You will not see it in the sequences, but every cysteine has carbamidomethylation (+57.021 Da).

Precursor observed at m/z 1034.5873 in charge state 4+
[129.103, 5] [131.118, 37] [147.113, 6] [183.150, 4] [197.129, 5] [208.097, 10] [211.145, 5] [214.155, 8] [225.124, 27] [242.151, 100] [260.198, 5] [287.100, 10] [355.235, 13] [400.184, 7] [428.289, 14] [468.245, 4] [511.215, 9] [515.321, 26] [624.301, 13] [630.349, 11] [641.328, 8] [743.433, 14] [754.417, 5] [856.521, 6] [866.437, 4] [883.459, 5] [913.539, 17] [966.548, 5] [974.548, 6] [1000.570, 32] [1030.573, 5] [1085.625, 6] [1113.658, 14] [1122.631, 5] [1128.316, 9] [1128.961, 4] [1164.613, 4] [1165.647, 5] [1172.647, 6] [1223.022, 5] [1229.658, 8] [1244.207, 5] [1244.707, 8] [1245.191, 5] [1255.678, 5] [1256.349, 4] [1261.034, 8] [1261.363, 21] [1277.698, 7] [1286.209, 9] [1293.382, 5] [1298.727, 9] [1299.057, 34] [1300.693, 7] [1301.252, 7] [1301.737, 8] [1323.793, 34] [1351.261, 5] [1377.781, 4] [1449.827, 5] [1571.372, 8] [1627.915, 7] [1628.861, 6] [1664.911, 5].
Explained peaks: 242.15 = b2, 1323.79 = y13, 1299.06 = y36^3+i, 1000.57 = y10, 225.12 = b2-17, 515.32 = y5, 1261.36 = y35^3+i, 913.54 = y9, 428.29 = y4, 743.43 = y7, 1113.66 = y11, 624.30 = b6-17, 355.24 = b3, 630.35 = y6, 287.10 = int N(deam)GN, 1298.73 = y36^3, 1244.71 = y23^2+i, 1261.03 = y35^3, 641.33 = b6, 214.16 = a2, 400.18 = int LN(deam)GN, 147.11 = y1, 856.52 = y8, 1449.83 = y27^2, 129.10 = y1-18, 754.42 = b7, 1244.21 = y23^2, 211.15 = int LP, 1664.91 = y16, 260.20 = y2, 183.15 = int LP-28
Rank 1: LQLN(deam)GNLQLELAQVLAQERPKLPEDPLLSGLLDSPALK [80%] / LQLNGN(deam)LQLELAQVLAQERPKLPEDPLLSGLLDSPALK [10%]
Too few site-determining ions to place the modification firmly.
From protein: Fatty acid synthase (FASN, P49327); Position in protein: 1188-1225; Organism: Homo sapiens

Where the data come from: The material is from Homo sapiens. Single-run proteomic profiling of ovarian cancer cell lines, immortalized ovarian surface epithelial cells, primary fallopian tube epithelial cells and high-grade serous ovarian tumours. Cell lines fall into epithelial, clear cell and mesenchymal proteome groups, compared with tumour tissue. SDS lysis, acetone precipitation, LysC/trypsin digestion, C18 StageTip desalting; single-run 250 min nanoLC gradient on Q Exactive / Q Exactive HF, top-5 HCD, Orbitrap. Proteins were cut into peptides with trypsin. The experiment used HCD for fragmentation.